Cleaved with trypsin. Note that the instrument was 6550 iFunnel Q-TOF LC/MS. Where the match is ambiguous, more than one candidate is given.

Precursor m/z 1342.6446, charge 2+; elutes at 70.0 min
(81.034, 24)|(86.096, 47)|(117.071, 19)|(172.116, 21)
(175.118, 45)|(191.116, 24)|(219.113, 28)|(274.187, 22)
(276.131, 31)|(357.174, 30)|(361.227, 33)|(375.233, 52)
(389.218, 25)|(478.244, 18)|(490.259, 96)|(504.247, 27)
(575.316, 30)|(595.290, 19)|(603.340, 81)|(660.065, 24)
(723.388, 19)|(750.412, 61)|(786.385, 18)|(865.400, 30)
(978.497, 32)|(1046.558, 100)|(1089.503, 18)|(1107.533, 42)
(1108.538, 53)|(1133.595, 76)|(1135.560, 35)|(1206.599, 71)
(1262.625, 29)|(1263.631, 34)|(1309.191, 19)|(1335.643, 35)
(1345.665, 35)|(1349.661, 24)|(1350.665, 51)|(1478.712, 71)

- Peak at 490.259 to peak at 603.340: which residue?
  A difference of 113.081 is observed; it matches leucine or isoleucine (L/I), residue mass 113.084.

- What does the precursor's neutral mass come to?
  M = (m/z − 1.00728) × 2 = 2683.275 Da.

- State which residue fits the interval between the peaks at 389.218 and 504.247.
  gap=115.029; residue=aspartate (D); residue mass=115.027

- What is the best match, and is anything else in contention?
  FAGIDVFDIEVESESPQAFIDTVR
Confidence: near certain, 99%

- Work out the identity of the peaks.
  175.118 y1 | 274.187 y2 | 375.233 y3 | 490.259 y4 | 603.340 y5 | 750.412 y6 | 1046.558 y9 | 1133.595 y10 | 1262.625 y11 | 1349.661 y12 | 1478.712 y13 | 219.113 b2 | 276.131 b3 | 389.218 b4 | 504.247 b5 | 865.400 b8 | 978.497 b9 | 1107.533 b10 | 1206.599 b11 | 1335.643 b12 | 191.116 a2 | 357.174 int AGID | 86.096 imm L/I | 1108.538 b10 13C | 1263.631 y11 13C